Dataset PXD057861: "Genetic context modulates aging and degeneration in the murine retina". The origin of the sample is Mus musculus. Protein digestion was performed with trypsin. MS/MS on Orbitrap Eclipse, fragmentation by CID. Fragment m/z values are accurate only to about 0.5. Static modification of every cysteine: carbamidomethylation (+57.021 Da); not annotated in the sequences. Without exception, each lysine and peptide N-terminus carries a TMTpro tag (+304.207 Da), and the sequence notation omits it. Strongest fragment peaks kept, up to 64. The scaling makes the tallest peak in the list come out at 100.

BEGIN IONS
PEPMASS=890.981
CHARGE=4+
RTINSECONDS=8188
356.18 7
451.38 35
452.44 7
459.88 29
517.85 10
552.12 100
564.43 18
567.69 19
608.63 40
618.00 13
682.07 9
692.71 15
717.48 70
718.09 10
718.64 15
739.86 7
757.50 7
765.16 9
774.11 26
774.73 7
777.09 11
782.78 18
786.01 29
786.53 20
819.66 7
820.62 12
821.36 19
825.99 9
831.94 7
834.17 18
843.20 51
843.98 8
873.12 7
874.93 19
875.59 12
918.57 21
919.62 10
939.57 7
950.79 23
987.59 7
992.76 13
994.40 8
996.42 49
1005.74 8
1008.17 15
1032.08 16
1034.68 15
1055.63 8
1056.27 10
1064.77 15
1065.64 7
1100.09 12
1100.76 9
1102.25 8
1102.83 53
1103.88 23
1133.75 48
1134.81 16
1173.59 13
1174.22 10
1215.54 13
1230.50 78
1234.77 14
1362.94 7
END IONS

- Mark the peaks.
  451.38 y1; 452.44 y1 13C; 459.88 y5 2+; 552.12 y7 2+; 564.43 y2; 608.63 y8 2+; 682.07 b10 2+; 717.48 b11 2+; 774.11 b12 2+; 786.01 y11 2+; 843.20 y12 2+; 874.93 b14 2+; 918.57 y5; 919.62 y5 13C; 950.79 y14 2+; 996.42 b16 2+; 1005.74 y6; 1008.17 y15 2+; 1034.68 b7; 1055.63 y16-H2O 2+; 1064.77 y16 2+; 1100.09 y17 2+ or b18-H2O 2+; 1102.83 y7; 1103.88 y7 13C; 1133.75 b8; 1134.81 b8 13C; 1173.59 b19 2+; 1230.50 b20 2+; 1234.77 b9; 1362.94 b10

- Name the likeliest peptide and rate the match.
  SILGDMLVTQALDSQNPEELPSPEQLK - high

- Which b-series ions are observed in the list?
  b7, b8, b9, b10, b11, b12, b14, b16, b19 and b20.

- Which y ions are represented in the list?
  y1, y2, y5, y6, y7, y8, y11, y12, y14, y15 and y16.

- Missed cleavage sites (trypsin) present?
  No.